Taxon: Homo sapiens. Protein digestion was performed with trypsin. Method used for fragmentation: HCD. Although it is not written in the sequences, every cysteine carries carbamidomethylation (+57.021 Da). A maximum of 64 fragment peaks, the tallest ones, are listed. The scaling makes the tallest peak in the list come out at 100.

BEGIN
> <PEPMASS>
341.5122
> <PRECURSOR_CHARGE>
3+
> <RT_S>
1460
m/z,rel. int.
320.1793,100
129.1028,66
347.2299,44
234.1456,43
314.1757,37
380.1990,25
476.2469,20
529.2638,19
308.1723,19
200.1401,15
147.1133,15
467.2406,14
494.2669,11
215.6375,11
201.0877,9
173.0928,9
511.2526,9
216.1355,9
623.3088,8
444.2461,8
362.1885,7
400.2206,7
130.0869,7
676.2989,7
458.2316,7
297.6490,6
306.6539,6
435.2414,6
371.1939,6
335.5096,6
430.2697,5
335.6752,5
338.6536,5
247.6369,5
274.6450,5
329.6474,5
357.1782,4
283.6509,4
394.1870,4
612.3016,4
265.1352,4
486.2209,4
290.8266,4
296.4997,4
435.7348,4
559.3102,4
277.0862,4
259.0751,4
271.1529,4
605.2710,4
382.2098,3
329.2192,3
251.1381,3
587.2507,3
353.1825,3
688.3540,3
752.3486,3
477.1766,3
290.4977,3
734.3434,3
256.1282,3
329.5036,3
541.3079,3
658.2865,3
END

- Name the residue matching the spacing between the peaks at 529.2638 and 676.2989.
  Taking the difference yields 147.0351, in agreement with methionine (M) with oxidation, residue mass 147.0354.

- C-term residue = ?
  Lysine, written K.

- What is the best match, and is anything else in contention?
  AKAEEM[Oxidation]LSK
ID confidence: 0.99

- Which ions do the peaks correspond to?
  y(1)-H2O 129.10; y(1)-NH3 130.09; y(1) 147.11; b(2) 200.14; y(4)-CH4SO²⁺ 215.64; y(2)-H2O 216.14; y(2) 234.15; y(4)²⁺ 247.64; b(5)-H2O²⁺ 256.13; b(5)²⁺ 265.14; prec-CH4SO³⁺ 320.18; y(3)-H2O 329.22; b(6)-H2O²⁺ 329.65; prec-H2O³⁺ 335.51; b(6)²⁺ 338.65; y(3) 347.23; b(4)-H2O 382.21; b(4) 400.22; y(4)-CH4SO 430.27; y(8)-CH4SO²⁺ 444.25; y(8)-H2O²⁺ 467.24; y(8)²⁺ 476.25; y(4) 494.27; b(5)-H2O 511.25; b(5) 529.26; y(5)-CH4SO 559.31; b(6)-CH4SO 612.30; y(5) 623.31; b(6)-H2O 658.29; b(6) 676.30; y(6)-CH4SO 688.35; y(6)-H2O 734.34; y(6) 752.35

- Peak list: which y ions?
  y1, y2, y3, y4, y5, y6 and y8.

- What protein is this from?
  Growth factor receptor-bound protein 2 (GRB2, P62993), residues 68 to 76.